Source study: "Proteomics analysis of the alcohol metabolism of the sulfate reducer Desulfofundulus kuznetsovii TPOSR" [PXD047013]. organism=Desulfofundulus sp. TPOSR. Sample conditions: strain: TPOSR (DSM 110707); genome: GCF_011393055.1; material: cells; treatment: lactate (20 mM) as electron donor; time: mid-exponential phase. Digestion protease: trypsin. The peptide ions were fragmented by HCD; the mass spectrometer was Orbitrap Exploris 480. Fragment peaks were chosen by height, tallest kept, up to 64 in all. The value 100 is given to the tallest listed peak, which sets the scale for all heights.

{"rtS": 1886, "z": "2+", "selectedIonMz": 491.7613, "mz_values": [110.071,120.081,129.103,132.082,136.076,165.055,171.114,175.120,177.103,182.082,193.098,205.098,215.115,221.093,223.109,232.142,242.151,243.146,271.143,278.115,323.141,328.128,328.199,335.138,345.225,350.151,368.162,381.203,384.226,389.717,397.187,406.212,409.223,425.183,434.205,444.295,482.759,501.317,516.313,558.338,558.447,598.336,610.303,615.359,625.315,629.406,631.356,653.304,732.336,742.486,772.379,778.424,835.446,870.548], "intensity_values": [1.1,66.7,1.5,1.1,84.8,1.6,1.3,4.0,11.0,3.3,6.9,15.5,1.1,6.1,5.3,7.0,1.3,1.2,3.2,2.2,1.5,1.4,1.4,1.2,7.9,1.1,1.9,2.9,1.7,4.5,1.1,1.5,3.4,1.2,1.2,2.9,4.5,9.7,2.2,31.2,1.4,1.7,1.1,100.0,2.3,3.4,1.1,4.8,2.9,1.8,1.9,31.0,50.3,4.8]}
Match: FGYGGGVIGR [99%]
Molecular formula: C45H67N13O12
Calculated mass: 981.5032 Da
Explained intensity: 89%
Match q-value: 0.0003
Order taken from the database: none
What each peak is: y1 = 175.120, y2 = 232.142, y3 = 345.225, y4 = 444.295, y5 = 501.317, y6 = 558.338, y7 = 615.359, y8 = 778.424, y8++ = 389.717, y9 = 835.446, b2 = 205.098, b3 = 368.162, b4 = 425.183, y2-NH3 = 215.115, y3-NH3 = 328.199, y7-NH3 = 598.336, y8-NH3++ = 381.203, b3-H2O = 350.151, a2 = 177.103, a4 = 397.187, precursor-H2O++ = 482.759, int IG = 171.114, int GY-CO = 193.098, int GY = 221.093, int GGGV = 271.143, int GYG = 278.115, int GYGG = 335.138, imm. F = 120.081, imm. Y = 136.076